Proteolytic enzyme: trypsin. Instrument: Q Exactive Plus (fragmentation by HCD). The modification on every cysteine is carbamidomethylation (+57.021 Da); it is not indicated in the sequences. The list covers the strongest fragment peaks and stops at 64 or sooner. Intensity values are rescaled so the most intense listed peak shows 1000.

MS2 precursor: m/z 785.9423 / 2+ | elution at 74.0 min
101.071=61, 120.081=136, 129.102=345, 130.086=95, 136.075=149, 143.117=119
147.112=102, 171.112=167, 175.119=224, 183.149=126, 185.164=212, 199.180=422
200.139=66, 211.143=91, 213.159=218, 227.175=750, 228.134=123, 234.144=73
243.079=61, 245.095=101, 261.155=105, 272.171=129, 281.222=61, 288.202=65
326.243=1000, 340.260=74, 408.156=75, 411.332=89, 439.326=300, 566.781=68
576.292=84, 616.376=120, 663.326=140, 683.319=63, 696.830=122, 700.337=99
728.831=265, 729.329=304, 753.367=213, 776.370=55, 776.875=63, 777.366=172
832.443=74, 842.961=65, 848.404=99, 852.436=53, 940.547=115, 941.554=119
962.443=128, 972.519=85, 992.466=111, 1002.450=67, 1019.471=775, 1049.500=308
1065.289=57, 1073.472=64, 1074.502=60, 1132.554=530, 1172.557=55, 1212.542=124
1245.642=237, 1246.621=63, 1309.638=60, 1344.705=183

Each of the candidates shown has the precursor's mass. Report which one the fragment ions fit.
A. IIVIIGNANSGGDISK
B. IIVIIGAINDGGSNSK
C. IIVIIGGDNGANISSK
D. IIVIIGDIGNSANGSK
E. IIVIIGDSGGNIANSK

Answer: A

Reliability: high
Peak labels:
129.102	y1-H2O+
130.086	y1-NH3+
143.117	int(IG-CO)
147.112	y1+
171.112	int(IG)
185.164	int(IV-CO)
199.180	a2+
213.159	int(IV)
227.175	b2+
234.144	y2+
326.243	b3+
411.332	a4+
439.326	b4+
566.781	y12++
576.292	y6+
663.326	y7+
777.366	y8+
848.404	y9+
962.443	y10+
1002.450	y11-NH3+
1019.471	y11+
1132.554	y12+
1245.642	y13+
1344.705	y14+